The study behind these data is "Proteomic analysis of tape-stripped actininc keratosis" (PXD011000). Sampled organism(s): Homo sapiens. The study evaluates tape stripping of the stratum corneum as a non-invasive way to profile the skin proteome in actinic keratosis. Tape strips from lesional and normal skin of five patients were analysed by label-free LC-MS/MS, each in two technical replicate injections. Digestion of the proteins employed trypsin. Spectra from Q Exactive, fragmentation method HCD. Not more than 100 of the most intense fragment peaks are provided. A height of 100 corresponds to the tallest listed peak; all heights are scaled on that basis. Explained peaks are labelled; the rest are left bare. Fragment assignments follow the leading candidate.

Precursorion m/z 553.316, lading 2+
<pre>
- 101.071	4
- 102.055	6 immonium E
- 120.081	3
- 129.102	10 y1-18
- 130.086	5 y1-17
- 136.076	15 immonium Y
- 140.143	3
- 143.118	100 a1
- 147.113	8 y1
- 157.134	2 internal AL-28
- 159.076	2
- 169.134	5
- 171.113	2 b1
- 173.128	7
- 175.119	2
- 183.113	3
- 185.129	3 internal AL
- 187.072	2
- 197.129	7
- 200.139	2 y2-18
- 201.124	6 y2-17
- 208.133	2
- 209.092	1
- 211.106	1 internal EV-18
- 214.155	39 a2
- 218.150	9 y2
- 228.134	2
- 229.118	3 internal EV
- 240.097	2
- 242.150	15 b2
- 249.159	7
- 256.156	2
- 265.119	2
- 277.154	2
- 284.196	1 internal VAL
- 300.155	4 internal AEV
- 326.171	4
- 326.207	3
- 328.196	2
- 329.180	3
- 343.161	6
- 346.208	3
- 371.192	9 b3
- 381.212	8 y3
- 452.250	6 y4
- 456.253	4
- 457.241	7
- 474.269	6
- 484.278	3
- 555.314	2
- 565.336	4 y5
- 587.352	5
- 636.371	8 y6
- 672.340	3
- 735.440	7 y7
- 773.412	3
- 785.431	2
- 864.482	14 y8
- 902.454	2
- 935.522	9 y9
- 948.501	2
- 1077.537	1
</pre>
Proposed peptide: [Carbamidomethyl]-LAEVALAYAK
P(correct): 85%
Alternative assignments: none of these, probability 15%
Formula: C51H84N12O15; Calculated monoisotopic mass: 1104.6179 Da; Intensity explained: 72%; Bonds covered: 9 of 9; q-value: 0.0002; Organism: Homo sapiens; Measured neutral mass: 1104.617 Da; Residues whose order the peaks leave open: none